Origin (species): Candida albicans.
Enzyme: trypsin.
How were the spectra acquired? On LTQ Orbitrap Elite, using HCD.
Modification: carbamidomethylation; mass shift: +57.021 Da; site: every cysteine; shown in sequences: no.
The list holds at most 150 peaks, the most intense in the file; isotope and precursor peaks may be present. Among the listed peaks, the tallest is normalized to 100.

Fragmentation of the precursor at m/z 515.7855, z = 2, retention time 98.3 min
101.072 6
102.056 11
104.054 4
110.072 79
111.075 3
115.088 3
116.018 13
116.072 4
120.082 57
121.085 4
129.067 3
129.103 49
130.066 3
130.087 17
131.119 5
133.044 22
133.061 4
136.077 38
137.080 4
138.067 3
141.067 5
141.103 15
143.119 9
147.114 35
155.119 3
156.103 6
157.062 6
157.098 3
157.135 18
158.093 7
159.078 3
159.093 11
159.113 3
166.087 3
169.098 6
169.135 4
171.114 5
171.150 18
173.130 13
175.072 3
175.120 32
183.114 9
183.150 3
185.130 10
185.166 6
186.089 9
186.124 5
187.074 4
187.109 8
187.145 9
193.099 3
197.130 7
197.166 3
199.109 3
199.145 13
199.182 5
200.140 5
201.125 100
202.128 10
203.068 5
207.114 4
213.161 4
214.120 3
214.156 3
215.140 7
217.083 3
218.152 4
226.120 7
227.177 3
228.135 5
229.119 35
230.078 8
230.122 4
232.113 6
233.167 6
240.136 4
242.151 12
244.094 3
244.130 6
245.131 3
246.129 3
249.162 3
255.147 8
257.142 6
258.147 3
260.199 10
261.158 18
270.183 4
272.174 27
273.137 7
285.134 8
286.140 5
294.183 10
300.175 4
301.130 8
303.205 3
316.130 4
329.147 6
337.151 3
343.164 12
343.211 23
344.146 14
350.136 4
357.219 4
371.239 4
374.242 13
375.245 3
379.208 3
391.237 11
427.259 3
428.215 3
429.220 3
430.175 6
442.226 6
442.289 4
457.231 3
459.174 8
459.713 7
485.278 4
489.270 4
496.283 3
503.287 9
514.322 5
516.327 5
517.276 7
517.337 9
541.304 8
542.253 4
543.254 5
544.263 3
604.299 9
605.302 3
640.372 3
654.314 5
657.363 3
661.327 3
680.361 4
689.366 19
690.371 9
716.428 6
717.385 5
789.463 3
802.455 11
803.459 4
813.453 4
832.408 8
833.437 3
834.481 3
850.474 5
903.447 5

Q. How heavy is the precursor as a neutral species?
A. Computed: 1029.556 Da. Method: (m/z − 1.00728) × 2.

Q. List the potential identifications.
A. DIIWENLK (near certain, 99%)

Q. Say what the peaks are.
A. 147.114: y1; 260.199: y2; 374.242: y3; 503.287: y4; 689.366: y5; 802.455: y6; 229.119: b2; 129.103: y1-H2O; 130.087: y1-NH3; 357.219: y3-NH3; 485.278: y4-H2O; 201.125: a2; 430.175: int WEN; 102.056: immonium E; 159.093: immonium W; 202.128: a2 iso1; 230.122: b2 iso1; 375.245: y3 iso1; 690.371: y5 iso1; 803.459: y6 iso1
Probable co-eluting peptide: VVLDNVADLDDINK (3+, m/z 514.94): 199.145: b2; 261.158: y2; 427.259: b4; 489.270: y4; 541.304: b5; 604.299: y5; 640.372: b6; 717.385: y6; 832.408: y7; 903.447: y8